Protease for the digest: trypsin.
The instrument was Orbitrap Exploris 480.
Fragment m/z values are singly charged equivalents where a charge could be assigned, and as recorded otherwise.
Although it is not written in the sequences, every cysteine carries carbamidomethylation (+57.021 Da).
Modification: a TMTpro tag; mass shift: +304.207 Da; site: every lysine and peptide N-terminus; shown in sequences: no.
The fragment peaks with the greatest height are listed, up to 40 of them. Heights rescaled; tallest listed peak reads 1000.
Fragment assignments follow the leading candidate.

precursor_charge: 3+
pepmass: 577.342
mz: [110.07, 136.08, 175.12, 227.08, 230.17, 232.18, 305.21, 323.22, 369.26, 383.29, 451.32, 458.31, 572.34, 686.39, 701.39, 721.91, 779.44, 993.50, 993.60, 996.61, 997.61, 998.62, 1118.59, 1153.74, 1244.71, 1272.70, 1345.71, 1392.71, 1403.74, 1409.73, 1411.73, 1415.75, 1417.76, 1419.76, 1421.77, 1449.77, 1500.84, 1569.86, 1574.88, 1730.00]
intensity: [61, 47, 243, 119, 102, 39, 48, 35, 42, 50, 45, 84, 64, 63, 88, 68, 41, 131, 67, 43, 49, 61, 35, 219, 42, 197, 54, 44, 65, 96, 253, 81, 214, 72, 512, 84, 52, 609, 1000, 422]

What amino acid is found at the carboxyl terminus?
R, arginine.

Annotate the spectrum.
mz,ion
175.12,y1 +R
458.31,y4 +VAL
701.39,y6 +NE
993.50,y8 +YE
369.26,b1++ +K
572.34,b4++ +YEN
1272.70,b5 +E
686.39,b6++ +V
721.91,b7++ +A
1244.71,a5
1730.00,precursor
136.08,imm(Y)
305.21,cleaved tag

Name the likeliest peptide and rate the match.
KYENEVALR (99%)